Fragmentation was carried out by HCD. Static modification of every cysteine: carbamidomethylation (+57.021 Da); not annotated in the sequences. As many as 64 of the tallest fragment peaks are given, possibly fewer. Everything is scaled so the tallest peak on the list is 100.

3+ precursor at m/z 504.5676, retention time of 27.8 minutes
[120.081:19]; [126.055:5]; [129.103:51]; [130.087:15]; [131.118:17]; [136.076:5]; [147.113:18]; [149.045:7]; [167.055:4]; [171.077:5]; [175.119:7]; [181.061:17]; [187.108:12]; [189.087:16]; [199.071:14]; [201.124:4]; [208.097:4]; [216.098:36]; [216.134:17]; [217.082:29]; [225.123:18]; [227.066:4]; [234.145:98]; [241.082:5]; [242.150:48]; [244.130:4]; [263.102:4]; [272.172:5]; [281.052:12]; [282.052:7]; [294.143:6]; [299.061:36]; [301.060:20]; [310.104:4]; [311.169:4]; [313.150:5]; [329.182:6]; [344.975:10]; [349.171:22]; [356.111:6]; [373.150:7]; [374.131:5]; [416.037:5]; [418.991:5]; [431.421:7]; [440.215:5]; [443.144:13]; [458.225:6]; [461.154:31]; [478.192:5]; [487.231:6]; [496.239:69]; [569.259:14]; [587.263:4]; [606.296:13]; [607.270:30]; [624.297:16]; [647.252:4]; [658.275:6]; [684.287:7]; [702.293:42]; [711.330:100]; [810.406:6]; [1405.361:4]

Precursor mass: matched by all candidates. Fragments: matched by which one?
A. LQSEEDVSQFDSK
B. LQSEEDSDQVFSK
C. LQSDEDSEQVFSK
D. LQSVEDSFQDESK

Selected: A, LQSEEDVSQFDSK. The number of matched b and y ions is 12 for A, 8 for B, 4 for C and 4 for D.

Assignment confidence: 99%
Fragment annotation: Imm-F 120.081, y(1)-H2O 129.103, y(1)-NH3 130.087, y(1) 147.113, int(VS) 187.108, int(SE-CO) 189.087, int(SE-H2O) 199.071, int(QS) 216.098, y(2)-H2O 216.134, int(SE) 217.082, b(2)-NH3 225.123, y(2) 234.145, b(2) 242.150, int(FD) 263.102, b(3)-H2O 311.169, b(3) 329.182, y(3) 349.171, b(4)-H2O 440.215, b(4) 458.225, int(SEED) 461.154, int(SQFD) 478.192, y(4) 496.239, b(5)-H2O 569.259, b(5) 587.263, y(5)-NH3 607.270, y(5) 624.297, b(6)-H2O 684.287, b(6) 702.293, y(6) 711.330, y(7) 810.406